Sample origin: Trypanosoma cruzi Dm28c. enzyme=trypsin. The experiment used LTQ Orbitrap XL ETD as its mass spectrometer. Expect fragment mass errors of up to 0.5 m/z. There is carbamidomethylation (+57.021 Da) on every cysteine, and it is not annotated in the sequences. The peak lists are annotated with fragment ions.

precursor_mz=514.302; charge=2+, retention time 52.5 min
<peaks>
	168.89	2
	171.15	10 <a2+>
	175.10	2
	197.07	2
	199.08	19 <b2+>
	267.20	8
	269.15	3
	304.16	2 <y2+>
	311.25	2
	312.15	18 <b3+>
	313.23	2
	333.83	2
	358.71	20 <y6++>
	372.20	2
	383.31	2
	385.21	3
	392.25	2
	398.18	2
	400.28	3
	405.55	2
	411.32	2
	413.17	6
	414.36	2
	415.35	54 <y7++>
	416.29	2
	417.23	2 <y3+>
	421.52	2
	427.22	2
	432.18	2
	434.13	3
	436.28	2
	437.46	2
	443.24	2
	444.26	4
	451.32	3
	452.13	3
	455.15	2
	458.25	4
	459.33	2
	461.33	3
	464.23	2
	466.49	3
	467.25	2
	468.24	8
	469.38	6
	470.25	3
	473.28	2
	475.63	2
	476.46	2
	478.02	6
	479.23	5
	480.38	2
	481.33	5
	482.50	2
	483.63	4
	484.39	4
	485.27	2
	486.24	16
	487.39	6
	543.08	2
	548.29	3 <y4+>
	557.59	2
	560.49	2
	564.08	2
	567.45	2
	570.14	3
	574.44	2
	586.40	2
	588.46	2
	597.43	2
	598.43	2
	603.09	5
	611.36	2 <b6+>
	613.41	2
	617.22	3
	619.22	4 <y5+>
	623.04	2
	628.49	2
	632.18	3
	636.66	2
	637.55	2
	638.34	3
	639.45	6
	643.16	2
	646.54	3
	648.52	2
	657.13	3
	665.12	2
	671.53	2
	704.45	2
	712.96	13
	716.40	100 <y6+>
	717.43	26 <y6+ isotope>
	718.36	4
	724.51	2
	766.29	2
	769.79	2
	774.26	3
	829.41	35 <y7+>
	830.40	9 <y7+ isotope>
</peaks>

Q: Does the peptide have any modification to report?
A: None to report.

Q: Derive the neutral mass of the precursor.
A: 1026.589 Da, which is the difference m/z − 1.00728 multiplied by 2.

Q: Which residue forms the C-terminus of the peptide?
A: That is arginine (R).

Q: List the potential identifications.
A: VVLPAMLER
Posterior probability: 0.99

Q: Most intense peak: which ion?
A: m/z 716.40 is due to y6+, that is, the last 6 residues (PAMLER), charge 1+.

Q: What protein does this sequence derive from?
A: 3-dehydrosphinganine reductase (TCDM_03694, V5B376), residues 161 to 169.

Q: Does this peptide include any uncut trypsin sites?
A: No missed sites.